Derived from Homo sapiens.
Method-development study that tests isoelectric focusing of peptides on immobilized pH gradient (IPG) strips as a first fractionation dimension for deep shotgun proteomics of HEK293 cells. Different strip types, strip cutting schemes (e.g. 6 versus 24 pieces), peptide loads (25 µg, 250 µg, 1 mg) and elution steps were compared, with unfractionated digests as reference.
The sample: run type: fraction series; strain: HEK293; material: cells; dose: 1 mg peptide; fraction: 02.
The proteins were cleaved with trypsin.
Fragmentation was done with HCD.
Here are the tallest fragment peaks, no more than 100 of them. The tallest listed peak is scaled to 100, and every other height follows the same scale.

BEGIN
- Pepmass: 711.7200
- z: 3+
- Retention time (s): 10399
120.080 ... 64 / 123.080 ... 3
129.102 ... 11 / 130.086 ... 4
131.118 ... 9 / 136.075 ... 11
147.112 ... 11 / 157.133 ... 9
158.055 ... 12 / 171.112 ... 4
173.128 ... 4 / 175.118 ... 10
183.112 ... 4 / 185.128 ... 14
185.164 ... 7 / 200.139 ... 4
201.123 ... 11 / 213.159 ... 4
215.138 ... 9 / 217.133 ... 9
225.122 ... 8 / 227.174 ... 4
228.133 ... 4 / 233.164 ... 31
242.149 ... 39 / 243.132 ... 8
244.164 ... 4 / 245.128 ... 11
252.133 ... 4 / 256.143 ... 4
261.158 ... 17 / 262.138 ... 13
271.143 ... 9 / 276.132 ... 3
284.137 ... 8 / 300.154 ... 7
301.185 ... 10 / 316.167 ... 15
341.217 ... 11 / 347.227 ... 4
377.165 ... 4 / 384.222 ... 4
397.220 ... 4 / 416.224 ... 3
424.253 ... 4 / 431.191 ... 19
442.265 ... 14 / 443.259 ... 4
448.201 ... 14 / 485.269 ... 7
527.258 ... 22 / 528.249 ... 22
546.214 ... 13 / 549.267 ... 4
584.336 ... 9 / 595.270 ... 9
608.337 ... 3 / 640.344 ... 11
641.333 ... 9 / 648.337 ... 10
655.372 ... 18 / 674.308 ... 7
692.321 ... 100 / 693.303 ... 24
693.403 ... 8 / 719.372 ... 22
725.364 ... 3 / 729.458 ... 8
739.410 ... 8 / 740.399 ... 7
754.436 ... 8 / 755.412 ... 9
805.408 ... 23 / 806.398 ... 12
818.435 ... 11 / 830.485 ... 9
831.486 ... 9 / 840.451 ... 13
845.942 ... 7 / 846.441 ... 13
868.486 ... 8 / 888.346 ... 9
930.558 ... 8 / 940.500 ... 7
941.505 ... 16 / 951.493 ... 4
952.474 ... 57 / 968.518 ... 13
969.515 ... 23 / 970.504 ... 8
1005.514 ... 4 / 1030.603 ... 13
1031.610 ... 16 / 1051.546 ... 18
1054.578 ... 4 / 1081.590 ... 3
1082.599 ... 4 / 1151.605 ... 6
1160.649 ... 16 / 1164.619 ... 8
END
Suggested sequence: IQVTPPGFQLVFLPFADDK picked at isotope +1
Confidence in the match: 90%
Modified residues: none
Formula: C103H154N22O27
Calculated mass: 2131.1354 Da
From protein: X-ray repair cross-complementing protein 6 (XRCC6, P12956)
Residues: 425-443
Protein's organism: Homo sapiens
Precursor neutral mass: 2132.138 Da (M+1 peak)
Order not shown by the fragments: I1-Q2, P5-F8
Fragment matches: immonium F 120.080, y1-H2O 129.102, y1-NH3 130.086, y1 147.112, b2-NH3 225.122, b2 242.149, int. PPG 252.133, y2 262.138, b3 341.217, y3 377.165, b4-H2O 424.253, int. PFAD 431.191, b4 442.265, y4 448.201, int. PPGFQ 527.258, int. PFADD 546.214, y5 595.270, int. PPGFQL 640.344, y6-H2O 674.308, y6 692.321, y7 805.408, b8 840.451, y15(2+) 845.942, y15(2+) 13C 846.441, b9-NH3 951.493, y8 952.474, b9 968.518, b9 13C 969.515, y9 1051.546, b10 1081.590, b10 13C 1082.599, y10 1164.619